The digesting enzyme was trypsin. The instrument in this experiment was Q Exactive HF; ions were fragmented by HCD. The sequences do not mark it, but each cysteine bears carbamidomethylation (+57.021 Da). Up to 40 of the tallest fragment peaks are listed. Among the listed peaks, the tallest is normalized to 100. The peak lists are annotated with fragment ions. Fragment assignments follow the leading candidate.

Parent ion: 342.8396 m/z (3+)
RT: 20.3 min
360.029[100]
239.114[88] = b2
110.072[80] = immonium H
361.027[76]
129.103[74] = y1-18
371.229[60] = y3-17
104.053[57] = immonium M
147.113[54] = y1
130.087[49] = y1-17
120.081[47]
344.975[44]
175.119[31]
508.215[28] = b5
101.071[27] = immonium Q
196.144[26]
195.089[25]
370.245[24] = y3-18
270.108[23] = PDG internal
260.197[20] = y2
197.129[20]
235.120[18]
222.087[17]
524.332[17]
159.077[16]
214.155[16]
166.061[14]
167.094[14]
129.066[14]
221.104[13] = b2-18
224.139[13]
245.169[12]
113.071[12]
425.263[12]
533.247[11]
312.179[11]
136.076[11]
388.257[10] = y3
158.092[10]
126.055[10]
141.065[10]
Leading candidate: THPDGMQIK (confidence 99%)
Formula: C43H71N13O14S
Theoretical neutral mass: 1025.4964 Da
Precursor error: +0.5 ppm
Explained intensity: 50%